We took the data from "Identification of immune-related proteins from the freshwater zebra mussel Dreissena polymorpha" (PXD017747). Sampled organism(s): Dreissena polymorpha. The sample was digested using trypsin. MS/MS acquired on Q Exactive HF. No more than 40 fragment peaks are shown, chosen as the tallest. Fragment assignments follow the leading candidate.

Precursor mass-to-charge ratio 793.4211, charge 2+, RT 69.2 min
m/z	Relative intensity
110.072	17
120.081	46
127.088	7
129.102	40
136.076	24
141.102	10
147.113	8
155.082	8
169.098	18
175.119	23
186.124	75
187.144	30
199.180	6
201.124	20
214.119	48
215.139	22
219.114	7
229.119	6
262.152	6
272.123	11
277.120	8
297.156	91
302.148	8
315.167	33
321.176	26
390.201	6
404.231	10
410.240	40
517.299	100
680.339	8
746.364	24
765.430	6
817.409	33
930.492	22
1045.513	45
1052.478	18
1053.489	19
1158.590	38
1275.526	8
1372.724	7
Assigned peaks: 129.10 (y1-H2O), 147.11 (y1), 186.12 (a2), 187.14 (int(TI-CO)), 201.12 (int(VT)), 214.12 (b2), 215.14 (int(TI)), 229.12 (int(ID)), 297.16 (b3-H2O), 315.17 (b3), 321.18 (y3), 410.24 (b4-H2O), 517.30 (y5), 746.36 (y7), 817.41 (y8), 930.49 (y9), 1045.51 (y10), 1158.59 (y11), 1372.72 (y13)
Proposed sequence: NVTIIDIANDPVSSK 90%
Modified residues: none; Molecular formula: C68H116N18O25; Monoisotopic mass: 1584.8359 Da; Intensity explained: 72%; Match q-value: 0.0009; Observed mass: 1584.828 Da; Order taken from the database: N1-V2, N9-D10, P11-V12